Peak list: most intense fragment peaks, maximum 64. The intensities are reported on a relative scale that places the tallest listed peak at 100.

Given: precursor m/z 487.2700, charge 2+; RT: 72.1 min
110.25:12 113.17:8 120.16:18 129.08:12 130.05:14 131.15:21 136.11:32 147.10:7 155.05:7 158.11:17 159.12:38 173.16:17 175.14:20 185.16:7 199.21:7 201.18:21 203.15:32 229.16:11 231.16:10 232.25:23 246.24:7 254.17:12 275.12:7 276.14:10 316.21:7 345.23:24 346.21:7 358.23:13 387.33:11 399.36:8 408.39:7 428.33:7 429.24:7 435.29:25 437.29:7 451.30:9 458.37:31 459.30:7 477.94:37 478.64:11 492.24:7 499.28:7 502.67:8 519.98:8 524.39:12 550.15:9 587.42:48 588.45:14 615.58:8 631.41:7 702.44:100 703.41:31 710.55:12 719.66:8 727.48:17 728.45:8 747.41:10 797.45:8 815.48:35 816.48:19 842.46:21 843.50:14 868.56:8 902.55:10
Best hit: ASLDELIGR
Estimated confidence: 99%
Theoretical neutral mass: 972.5240 Da; Backbone bonds with an ion: 8 of 8; Residues whose order the peaks leave open: none
Interpreted peaks: y6 = 702.44; y5 = 587.42; b2 = 159.12; prec-H2O^2 = 477.94; y7 = 815.48; y4 = 458.37; y6 iso1 = 703.41; y3 = 345.23; y2 = 232.25; a2 = 131.15; y1 = 175.14; y7 iso1 = 816.48; y1-NH3 = 158.11; y5 iso1 = 588.45; b3-H2O = 254.17; b4 = 387.33; y8 = 902.55; y7-H2O = 797.45; y4 iso1 = 459.30; b5-NH3 = 499.28; y7^2 = 408.39

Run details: The peptides result from digestion with trypsin. Mass spectrometer Orbitrap Fusion, fragmentation HCD. Fragments were measured at unit resolution, so match them within 0.5 m/z.